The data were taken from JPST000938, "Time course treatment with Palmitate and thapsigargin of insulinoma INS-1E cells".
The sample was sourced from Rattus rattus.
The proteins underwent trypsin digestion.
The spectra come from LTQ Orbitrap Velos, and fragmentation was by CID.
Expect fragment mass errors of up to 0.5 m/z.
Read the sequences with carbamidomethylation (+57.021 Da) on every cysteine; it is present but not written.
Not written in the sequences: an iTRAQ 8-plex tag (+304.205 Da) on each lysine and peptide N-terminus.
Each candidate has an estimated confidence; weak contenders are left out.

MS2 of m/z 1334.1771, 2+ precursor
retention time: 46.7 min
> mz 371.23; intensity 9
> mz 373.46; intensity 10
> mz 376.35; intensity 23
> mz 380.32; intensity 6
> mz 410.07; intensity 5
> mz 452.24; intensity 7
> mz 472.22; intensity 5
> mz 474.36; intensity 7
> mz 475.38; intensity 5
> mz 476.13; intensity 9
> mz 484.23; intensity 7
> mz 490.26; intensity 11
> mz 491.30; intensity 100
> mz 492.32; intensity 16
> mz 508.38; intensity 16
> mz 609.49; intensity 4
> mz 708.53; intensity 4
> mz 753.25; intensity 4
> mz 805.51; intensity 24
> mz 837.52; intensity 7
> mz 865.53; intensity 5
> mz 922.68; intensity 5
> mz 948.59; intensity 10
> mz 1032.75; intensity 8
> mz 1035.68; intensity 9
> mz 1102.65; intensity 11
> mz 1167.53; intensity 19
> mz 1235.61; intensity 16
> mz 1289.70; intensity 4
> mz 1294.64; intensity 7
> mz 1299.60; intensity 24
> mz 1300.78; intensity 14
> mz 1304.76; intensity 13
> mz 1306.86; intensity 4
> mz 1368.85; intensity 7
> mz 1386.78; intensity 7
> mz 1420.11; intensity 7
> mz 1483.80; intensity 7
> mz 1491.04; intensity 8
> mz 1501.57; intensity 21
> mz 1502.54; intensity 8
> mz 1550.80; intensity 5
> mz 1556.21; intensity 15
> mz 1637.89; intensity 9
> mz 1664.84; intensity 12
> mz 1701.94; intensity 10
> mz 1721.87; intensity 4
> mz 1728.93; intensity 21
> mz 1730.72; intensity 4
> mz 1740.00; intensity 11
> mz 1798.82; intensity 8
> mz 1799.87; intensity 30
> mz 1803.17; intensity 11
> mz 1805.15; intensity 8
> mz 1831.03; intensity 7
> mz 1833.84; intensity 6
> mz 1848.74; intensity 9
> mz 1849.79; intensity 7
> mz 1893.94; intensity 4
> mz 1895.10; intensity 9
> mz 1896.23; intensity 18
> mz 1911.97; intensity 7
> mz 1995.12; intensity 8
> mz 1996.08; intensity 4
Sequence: ADCTITM(ox)ADSDLLALM(ox)TGK - secure
Molecular formula: C97[13C]14H191N27[15N]2O39S3
Calculated mass: 2666.3427 Da
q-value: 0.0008
Precursor neutral mass: 2666.340 Da
Residues the ladder does not order: C3-I5, M7-A8, L12-A14, G18-K19
Peak labels: 508.38 -> y_2, 609.49 -> y_3, 1368.85 -> y_10, 1483.80 -> y_11, 1701.94 -> y_13, 376.35 -> b_1, 491.30 -> b_2, 865.53 -> b_5, 1299.60 -> b_9, 1386.78 -> b_10, 1501.57 -> b_11, 1798.82 -> b_14, 1911.97 -> b_15, 922.68 -> y_6-H2O, 1035.68 -> y_7-H2O, 474.36 -> b_2-NH3, 948.59 -> b_6-H2O, 1167.53 -> b_8-NH3, 1893.94 -> b_15-H2O, 837.52 -> a_5, 492.32 -> b_2 isotope, 1300.78 -> b_9 isotope, 1502.54 -> b_11 isotope